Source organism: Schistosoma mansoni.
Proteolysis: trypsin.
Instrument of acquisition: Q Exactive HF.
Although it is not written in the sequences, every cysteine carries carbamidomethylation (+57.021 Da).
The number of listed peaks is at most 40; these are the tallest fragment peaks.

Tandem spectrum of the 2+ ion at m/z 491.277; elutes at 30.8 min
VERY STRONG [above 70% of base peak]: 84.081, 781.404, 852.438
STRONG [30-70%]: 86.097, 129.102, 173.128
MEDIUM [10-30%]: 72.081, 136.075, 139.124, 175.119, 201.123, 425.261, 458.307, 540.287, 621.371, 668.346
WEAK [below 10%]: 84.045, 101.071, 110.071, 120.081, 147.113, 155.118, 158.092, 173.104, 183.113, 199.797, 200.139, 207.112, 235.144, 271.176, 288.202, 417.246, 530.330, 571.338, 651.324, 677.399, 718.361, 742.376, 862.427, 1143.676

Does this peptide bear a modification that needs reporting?
No modification to report.

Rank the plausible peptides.
SIIQDHIR
Confidence in the match: 99%

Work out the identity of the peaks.
84.045 = imm Q-NH3, 86.097 = imm L/I, 101.071 = imm Q, 110.071 = imm H, 158.092 = y1-NH3, 173.128 = a2, 175.119 = y1, 183.113 = b2-H2O, 201.123 = b2, 271.176 = y2-NH3, 288.202 = y2, 425.261 = y3, 540.287 = y4, 651.324 = y5-NH3, 668.346 = y5
Looks chimeric with: KACYGILR [z=2] - 200.139 = b2, 458.307 = y4, 621.371 = y5, 781.404 = y6, 852.438 = y7